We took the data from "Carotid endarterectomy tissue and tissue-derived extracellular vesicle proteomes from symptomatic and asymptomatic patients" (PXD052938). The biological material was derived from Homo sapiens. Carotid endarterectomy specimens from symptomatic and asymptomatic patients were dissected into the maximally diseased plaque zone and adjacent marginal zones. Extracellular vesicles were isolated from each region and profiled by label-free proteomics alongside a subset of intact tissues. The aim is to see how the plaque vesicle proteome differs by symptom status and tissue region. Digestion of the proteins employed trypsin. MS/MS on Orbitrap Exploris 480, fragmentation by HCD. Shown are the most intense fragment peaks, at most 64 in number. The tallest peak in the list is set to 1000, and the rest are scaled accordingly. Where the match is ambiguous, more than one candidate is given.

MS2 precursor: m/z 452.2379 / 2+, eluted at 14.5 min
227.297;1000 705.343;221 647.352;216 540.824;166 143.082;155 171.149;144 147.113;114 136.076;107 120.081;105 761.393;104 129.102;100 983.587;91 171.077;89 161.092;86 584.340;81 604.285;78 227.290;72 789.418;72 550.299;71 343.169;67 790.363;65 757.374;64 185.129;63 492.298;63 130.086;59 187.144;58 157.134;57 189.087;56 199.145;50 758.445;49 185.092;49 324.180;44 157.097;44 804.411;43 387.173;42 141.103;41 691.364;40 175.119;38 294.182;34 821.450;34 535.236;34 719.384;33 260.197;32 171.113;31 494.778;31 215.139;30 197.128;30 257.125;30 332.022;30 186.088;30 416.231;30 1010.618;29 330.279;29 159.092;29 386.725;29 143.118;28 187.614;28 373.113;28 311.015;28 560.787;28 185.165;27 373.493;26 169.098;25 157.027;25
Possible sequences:
#1 AANPFQQK - probable
Elemental formula: C40H62N12O12
Error: +0.3 ppm
Explained intensity: 21%
Peak identities:
647.352: y(5)+
143.082: b(2)+
147.113: y(1)+
120.081: F immonium
761.393: y(6)+
129.102: y(1)-H2O+
550.299: y(4)+
130.086: y(1)-NH3+
324.180: y(5)++
257.125: b(3)+